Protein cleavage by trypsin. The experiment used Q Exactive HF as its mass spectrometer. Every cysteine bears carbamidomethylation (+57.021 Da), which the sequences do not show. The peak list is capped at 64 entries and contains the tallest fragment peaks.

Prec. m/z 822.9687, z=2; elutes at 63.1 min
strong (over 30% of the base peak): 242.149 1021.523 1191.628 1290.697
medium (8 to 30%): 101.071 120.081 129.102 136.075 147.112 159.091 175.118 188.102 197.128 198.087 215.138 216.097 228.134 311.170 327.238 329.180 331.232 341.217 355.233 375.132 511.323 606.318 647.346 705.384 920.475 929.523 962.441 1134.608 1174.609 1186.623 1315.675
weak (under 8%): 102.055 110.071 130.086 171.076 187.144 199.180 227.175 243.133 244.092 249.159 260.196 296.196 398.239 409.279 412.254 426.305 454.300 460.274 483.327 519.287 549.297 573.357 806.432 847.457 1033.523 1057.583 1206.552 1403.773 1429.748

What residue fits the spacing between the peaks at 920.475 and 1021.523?
The step is 101.048; threonine (T) has residue mass 101.048 and matches it.

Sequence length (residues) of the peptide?
17 residues in total.

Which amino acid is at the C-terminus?
Arginine, R.

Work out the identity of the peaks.
101.071 is a2, 175.118 is y1, 187.144 is int. IT-CO, 197.128 is int. IT-H2O, 199.180 is int. LI-CO, 215.138 is int. IT, 227.175 is int. LI, 242.149 is b3, 327.238 is a4, 355.233 is b4, 426.305 is a5, 454.300 is b5, 483.327 is a6, 511.323 is b6, 549.297 is y5, 606.318 is y6, 705.384 is y7, 806.432 is y8, 920.475 is y9, 1021.523 is y10, 1134.608 is y11, 1174.609 is y12-NH3, 1191.628 is y12, 1290.697 is y13, 1403.773 is y14

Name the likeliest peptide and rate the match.
GALIVGITNTVGSSISR (prob. 0.99)
Probable second peptide in the scan: NTLEEQNELLEALK (2+), giving 147.112 is y1, 216.097 is b2, 260.196 is y2, 329.180 is b3, 331.232 is y3, 460.274 is y4, 573.357 is y5, 929.523 is y8, 1057.583 is y9, 1186.623 is y10, 1315.675 is y11